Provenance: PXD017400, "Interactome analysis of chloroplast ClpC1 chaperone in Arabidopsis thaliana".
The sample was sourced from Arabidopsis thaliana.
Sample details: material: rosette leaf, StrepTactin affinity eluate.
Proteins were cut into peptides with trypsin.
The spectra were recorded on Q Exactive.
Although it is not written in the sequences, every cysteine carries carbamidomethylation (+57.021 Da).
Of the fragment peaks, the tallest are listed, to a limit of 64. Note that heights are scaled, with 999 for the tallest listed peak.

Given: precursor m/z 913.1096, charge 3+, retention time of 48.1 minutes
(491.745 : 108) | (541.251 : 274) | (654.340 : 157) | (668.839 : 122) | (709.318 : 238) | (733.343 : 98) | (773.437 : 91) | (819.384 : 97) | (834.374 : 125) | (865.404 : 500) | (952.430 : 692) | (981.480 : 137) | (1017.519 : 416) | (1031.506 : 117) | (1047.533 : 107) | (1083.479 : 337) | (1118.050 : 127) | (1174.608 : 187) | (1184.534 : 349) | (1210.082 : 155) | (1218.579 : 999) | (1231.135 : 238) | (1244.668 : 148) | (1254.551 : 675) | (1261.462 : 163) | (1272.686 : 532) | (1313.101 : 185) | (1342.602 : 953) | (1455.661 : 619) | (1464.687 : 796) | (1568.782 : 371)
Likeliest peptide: LSTPSFGDLNHLISATMSGVTCCLR [fairly high]
Formula: C115H189N33O38S3
Intensity explained: 52%
Bond coverage: 9 of 24
Protein: Tubulin beta-7 chain (TUBB7, P29515)
Location: 217-241
Measured neutral mass: 2736.307 Da
Ion assignments: {"y5": 709.32, "y7": 865.40, "y8": 952.43, "y9": 1083.48, "y10": 1184.53, "y22-NH3^2+": 1210.08, "y22^2+": 1218.58, "y12": 1342.60, "y13": 1455.66, "y14": 1568.78}